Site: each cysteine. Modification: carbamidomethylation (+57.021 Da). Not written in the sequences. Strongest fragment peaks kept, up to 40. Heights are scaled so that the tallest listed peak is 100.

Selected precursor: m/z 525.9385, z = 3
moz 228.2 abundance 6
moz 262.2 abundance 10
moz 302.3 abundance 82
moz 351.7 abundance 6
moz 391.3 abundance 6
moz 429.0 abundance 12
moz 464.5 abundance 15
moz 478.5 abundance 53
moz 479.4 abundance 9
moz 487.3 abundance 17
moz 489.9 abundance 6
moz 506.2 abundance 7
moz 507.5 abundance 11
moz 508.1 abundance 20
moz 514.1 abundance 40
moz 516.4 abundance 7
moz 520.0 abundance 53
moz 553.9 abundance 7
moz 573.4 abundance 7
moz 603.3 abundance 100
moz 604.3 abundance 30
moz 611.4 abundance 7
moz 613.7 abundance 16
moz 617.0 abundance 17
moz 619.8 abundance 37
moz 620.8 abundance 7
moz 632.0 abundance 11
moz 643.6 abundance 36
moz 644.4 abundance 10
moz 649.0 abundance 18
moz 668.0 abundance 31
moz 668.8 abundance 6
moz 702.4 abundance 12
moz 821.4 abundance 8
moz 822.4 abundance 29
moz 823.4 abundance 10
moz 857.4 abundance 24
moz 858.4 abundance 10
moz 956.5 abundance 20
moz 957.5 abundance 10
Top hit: QLIDKFEVPDESR
Confidence: firm, 99%
Mods: none; Matched intensity: 56%; Cleavages seen: 9 of 12; Order not fixed by the main ion series: Q1-L2, F6-E7, S12-R13
Fragment annotation: 262.2 = y(2); 391.3 = y(3); 506.2 = y(4); 603.3 = y(5); 302.3 = y(5)²⁺; 702.4 = y(6); 351.7 = y(6)²⁺; 489.9 = y(8)²⁺; 553.9 = y(9)²⁺; 611.4 = y(10)²⁺; 668.0 = y(11)²⁺; 487.3 = b(8)²⁺; 429.0 = b(7)-H2O²⁺; 478.5 = b(8)-H2O²⁺; 649.0 = b(11)-H2O²⁺; 520.0 = p-H2O³⁺; 604.3 = y(5) isotope

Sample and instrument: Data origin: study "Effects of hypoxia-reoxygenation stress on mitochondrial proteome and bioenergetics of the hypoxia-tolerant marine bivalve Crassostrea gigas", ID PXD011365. Species: Magallana gigas. The sample: material: gill mitochondria; extract: phosphoprotein-enriched mitochondrial proteins. Digest: trypsin. Fragments were measured at unit resolution, so match them within 0.5 m/z.